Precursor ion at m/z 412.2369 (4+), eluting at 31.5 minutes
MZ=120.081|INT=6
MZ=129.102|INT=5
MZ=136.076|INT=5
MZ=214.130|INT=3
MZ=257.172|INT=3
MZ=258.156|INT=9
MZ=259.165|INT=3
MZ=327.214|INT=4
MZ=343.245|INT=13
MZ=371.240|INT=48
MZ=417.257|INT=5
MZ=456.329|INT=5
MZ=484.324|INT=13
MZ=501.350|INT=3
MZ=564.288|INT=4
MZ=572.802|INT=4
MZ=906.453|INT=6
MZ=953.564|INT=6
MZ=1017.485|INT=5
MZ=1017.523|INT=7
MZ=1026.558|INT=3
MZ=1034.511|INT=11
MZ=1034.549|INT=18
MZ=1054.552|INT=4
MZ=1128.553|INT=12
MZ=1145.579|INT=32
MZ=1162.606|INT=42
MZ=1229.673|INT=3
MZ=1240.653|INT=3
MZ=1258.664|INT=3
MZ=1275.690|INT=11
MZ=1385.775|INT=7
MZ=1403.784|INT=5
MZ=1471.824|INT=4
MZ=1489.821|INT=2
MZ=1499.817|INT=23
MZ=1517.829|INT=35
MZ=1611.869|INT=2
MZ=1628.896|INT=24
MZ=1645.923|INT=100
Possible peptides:
- RTLLQARNFERNK 0.99
Calculated mass: 1644.9172 Da; Precursor mass error: +0.8 ppm; Matched intensity: 73%; Backbone bonds with an ion: 9 of 12; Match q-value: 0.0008; Source protein: C-C chemokine receptor type 7 (CCR7, P32248); Location: 248-260; Order not fixed by the main ion series: A6-N8, F9-E10
Ions assigned:
m/z 120.081: Imm-F
m/z 129.102: y1-18
m/z 258.156: b2
m/z 343.245: a3
m/z 371.240: b3
m/z 417.257: y3
m/z 456.329: a4
m/z 484.324: b4
m/z 572.802: y9-18^2
m/z 953.564: b8
m/z 1017.523: y8-17
m/z 1034.549: y8
m/z 1145.579: y9-17
m/z 1162.606: y9
m/z 1229.673: b10
m/z 1258.664: y10-17
m/z 1275.690: y10
m/z 1385.775: b11
m/z 1471.824: y12-18
m/z 1489.821: y12
m/z 1499.817: b12
m/z 1645.923: prec

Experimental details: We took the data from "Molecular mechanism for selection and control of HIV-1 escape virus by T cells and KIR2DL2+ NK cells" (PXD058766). Species listed for the study: Homo sapiens and Human immunodeficiency virus 1. Keep in mind that nobody digested this sample with a protease before measuring it. The mass spectrometer was Q Exactive HF.